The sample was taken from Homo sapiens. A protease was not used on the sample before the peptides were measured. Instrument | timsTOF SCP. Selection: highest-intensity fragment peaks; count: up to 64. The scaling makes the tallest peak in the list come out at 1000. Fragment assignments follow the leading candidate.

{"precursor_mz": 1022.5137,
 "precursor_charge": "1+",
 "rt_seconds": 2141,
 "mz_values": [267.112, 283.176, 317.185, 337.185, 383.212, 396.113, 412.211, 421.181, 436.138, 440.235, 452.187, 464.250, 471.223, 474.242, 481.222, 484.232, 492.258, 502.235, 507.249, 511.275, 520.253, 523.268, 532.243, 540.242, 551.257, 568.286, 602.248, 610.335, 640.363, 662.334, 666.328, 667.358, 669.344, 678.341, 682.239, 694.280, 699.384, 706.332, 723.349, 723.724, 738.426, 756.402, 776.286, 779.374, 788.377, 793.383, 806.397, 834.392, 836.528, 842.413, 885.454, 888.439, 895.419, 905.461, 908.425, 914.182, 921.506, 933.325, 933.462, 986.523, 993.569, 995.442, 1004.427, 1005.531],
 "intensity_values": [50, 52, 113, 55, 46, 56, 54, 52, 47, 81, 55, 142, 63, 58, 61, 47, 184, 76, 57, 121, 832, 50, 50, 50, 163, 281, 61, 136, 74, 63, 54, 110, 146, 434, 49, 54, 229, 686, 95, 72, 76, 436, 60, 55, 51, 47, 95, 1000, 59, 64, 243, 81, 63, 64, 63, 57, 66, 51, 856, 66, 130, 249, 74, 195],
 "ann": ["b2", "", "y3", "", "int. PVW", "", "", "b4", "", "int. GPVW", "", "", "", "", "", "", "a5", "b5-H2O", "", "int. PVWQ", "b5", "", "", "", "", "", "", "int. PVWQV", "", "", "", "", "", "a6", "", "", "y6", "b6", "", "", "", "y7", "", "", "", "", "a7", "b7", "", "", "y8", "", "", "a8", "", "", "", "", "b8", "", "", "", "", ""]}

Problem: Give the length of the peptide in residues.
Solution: Number of residues: 9.

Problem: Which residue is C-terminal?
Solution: Alanine, A.

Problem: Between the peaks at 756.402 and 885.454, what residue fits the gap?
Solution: Gap: 129.052 | Match: glutamate (E) | Residue mass: 129.043

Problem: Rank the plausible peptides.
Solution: HEGPVWQVA (almost certain, 99%)